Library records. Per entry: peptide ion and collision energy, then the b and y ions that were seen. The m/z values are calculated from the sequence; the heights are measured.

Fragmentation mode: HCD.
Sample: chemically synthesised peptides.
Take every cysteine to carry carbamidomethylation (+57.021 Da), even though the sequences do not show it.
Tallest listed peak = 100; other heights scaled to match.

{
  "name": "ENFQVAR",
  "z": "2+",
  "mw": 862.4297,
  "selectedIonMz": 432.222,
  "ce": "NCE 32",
  "data": [[175.119,49,"y1"],[244.093,15,"b2"],[246.156,72,"y2"],[310.679,3,"y5²⁺"],[345.224,100,"y3"],[391.161,4,"b3"],[473.283,68,"y4"],[620.352,72,"y5"],[734.394,10,"y6"]]
}

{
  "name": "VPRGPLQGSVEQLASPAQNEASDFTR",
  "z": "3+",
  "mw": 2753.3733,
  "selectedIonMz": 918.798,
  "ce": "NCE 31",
  "data": [[175.119,9,"y1"],[197.128,3,"b2"],[254.156,3,"b5²⁺"],[276.167,4,"y2"],[374.727,1,"b7²⁺"],[403.238,1,"b8²⁺"],[410.251,2,"b4"],[423.235,27,"y3"],[446.754,9,"b9²⁺"],[496.288,6,"b10²⁺"],[534.241,2,"y9²⁺"],[538.262,6,"y4"],[560.809,21,"b11²⁺"],[618.286,51,"y11²⁺"],[620.388,8,"b6"],[624.838,43,"b12²⁺"],[661.802,18,"y12²⁺"],[681.380,20,"b13²⁺"],[696.331,26,"y6"],[697.321,8,"y13²⁺"],[716.899,7,"b14²⁺"],[748.446,12,"b7"],[760.415,4,"b15²⁺"],[805.468,4,"b8"],[825.374,15,"y7"],[892.500,15,"b9"],[939.417,27,"y8"],[965.511,1,"b19²⁺"],[991.568,14,"b10"],[1067.475,16,"y9"],[1120.611,20,"b11"],[1138.512,15,"y10"],[1166.580,1,"b23²⁺"],[1235.565,100,"y11"],[1248.670,15,"b12"],[1322.597,49,"y12"],[1361.754,8,"b13"],[1393.634,34,"y13"],[1432.791,15,"b14"],[1506.718,7,"y14"],[1519.823,16,"b15"],[1634.777,2,"y15"]]
}

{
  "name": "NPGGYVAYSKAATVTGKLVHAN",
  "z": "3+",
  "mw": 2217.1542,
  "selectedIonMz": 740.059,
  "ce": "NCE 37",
  "data": [[133.061,23,"y1"],[204.098,7,"y2"],[212.103,91,"b2"],[269.124,14,"b3"],[326.146,26,"b4"],[341.157,100,"y3"],[420.240,12,"y8²⁺"],[440.225,24,"y4"],[489.209,21,"b5"],[553.309,18,"y5"],[655.383,8,"y13²⁺"],[698.899,10,"y14²⁺"],[738.426,31,"y7"],[780.431,12,"y15²⁺"],[815.949,15,"y16²⁺"],[839.473,41,"y8"],[938.542,11,"y9"],[1039.589,29,"y10"],[1110.627,25,"y11"],[1181.664,23,"y12"],[1396.791,10,"y14"]]
}

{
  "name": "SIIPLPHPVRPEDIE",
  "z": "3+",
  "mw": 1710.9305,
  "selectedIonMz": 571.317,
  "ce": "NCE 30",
  "data": [[148.060,4,"y1"],[201.123,62,"b2"],[261.145,1,"y2"],[314.207,7,"b3"],[477.748,3,"y8²⁺"],[546.278,12,"y9²⁺"],[594.804,88,"y10²⁺"],[602.267,3,"y5"],[651.346,9,"y11²⁺"],[699.872,100,"y12²⁺"],[756.414,58,"y13²⁺"],[758.368,2,"y6"],[857.436,1,"y7"],[954.489,75,"y8"],[1091.548,6,"y9"],[1188.601,22,"y10"],[1301.685,2,"y11"]]
}